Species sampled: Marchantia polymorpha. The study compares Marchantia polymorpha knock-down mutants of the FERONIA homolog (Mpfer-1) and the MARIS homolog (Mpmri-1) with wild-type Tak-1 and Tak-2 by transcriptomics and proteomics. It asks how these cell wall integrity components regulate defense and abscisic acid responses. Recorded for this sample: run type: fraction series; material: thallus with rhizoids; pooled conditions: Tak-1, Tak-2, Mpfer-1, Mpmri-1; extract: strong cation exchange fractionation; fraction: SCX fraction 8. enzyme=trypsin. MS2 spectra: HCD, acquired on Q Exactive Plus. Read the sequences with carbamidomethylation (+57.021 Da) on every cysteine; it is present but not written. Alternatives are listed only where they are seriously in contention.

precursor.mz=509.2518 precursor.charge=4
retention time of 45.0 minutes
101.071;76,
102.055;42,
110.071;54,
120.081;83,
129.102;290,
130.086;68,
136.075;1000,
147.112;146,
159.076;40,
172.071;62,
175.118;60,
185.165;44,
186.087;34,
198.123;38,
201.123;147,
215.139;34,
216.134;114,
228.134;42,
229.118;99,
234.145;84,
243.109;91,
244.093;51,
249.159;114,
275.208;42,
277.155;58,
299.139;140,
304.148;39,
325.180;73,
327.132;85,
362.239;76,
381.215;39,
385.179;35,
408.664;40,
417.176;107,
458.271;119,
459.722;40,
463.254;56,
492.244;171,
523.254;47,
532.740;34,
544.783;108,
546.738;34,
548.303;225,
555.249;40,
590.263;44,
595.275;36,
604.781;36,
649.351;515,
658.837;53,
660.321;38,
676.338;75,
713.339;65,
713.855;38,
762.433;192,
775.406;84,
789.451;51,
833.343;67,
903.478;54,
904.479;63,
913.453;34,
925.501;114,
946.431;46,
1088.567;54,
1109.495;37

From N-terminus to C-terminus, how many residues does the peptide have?
Residue count: 17.

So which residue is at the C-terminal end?
K, that is, lysine.

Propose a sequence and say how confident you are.
M[Oxidation]KEGQQDIYYITGESKK, probability 0.99

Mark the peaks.
101.071 -> immonium Q | 102.055 -> immonium E | 129.102 -> y(1)-H2O | 130.086 -> y(1)-NH3 | 136.075 -> immonium Y | 147.112 -> y(1) | 159.076 -> internal TG | 186.087 -> internal GQ | 198.123 -> internal SK-H2O | 201.123 -> internal DI-CO | 215.139 -> internal IT | 216.134 -> internal SK | 229.118 -> internal DI | 244.093 -> internal QD | 249.159 -> internal IY-CO | 275.208 -> y(2) | 277.155 -> internal IY | 299.139 -> internal YY-CO | 325.180 -> y(6)++ | 327.132 -> internal YY | 362.239 -> y(3) | 408.664 -> b(7)-NH3++ | 417.176 -> b(7)++ | 463.254 -> y(8)++ | 544.783 -> y(9)++ | 546.738 -> b(9)-NH3++ | 548.303 -> y(5) | 555.249 -> b(9)++ | 590.263 -> b(5) | 649.351 -> y(6) | 658.837 -> y(11)++ | 713.855 -> y(12)-H2O++ | 762.433 -> y(7) | 833.343 -> b(7) | 925.501 -> y(8) | 946.431 -> b(8) | 1088.567 -> y(9) | 1109.495 -> b(9)